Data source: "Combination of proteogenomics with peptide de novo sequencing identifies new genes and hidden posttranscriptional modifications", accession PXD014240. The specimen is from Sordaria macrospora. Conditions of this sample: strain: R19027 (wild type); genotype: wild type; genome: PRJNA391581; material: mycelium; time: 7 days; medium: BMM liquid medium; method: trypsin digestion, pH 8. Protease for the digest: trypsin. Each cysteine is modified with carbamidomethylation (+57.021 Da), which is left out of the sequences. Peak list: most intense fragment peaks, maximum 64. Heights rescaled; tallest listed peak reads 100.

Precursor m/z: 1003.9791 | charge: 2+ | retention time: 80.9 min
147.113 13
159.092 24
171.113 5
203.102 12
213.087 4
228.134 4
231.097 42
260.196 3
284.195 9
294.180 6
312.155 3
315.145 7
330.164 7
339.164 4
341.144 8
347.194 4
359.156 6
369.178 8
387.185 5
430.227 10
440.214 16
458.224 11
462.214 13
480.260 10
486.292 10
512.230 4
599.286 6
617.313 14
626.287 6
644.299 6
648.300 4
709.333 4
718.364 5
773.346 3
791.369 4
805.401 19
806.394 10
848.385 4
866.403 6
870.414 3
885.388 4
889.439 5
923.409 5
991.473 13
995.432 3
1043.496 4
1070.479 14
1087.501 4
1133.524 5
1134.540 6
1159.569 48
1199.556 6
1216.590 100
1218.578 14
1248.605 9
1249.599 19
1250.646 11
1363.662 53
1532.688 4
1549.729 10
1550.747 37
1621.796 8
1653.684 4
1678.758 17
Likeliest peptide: TEVGAWFGPAWSTHWFK [0.99]
PTMs: none; Formula: C99H127N23O23; Calculated monoisotopic mass: 2005.9475 Da; Precursor error: -1.9 ppm; Taxon: Sordaria macrospora; Precursor neutral mass: 2005.944 Da; Residues the ladder does not order: T1-E2, P9-A10
Ions assigned:
1216.590	y10
1363.662	y11
1159.569	y9
231.097	b2
159.092	imm W
805.401	y6
440.214	b5-H2O
617.313	y4
991.473	y7
147.113	y1
462.214	internal-GAWF
203.102	a2
458.224	b5
1549.729	y12
430.227	a5
480.260	y3
369.178	b4-H2O
315.145	internal-GAW
330.164	b3
644.299	b6
294.180	y2
1199.556	y10-NH3
626.287	b6-H2O
387.185	b4
718.364	y5
228.134	internal-VGA
791.369	b7
1532.688	y12-NH3
213.087	b2-H2O
848.385	b8
773.346	b7-H2O
312.155	b3-H2O